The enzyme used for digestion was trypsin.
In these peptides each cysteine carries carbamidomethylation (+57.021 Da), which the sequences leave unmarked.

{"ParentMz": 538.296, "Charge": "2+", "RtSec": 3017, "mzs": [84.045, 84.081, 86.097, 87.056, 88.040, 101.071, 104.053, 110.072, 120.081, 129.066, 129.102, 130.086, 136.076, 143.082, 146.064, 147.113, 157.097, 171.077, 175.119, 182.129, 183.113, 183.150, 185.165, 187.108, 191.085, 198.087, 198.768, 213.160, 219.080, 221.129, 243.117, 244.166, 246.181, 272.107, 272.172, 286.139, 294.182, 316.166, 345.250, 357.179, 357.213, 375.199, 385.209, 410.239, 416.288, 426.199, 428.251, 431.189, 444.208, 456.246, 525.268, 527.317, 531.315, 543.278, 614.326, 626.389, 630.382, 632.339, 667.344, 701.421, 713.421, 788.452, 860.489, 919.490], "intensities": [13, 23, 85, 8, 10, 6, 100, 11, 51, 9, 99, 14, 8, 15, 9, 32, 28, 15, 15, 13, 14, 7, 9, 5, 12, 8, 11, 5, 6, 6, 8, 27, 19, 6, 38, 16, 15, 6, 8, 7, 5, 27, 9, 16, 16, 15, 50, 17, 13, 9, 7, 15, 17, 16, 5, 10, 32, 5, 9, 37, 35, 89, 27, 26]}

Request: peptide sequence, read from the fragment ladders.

A precursor at m/z 538.296 with charge 2+ means a neutral mass of 1074.577 Da.

y ions, from the C-terminus, starting at water plus a proton (19.018):
y1 147.113: +128.095 = K
y2 246.181: +99.068 = V
y3 345.250: +99.069 = V
y4 416.288: +71.038 = A
y5 531.315: +115.027 = D
y6 630.382: +99.067 = V
y7 701.421: +71.039 = A
y8 788.452: +87.031 = S
y9 919.490: +131.038 = M
Mass difference, last y ion to MH+: 156.09 = a gap (could be R, or G + V, in either order)

So far the sequence reads {156.09}MSAVDAVVK, with masses in place of the unread parts.

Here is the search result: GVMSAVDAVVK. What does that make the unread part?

The gap of 156.09 is GV, calculated 156.090.
Whole peptide: calculated 1074.574 Da, measured 1074.577.

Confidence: 99%
Ion assignments: 84.081 Imm-K-NH3, 88.040 Imm-D, 104.053 Imm-M, 129.102 a2, 130.086 y1-NH3, 147.113 y1, 157.097 b2, 246.181 y2, 286.139 int. AVD, 345.250 y3, 357.179 int. AVDA, 385.209 int. VDAV, 416.288 y4, 531.315 y5, 630.382 y6, 701.421 y7, 788.452 y8, 919.490 y9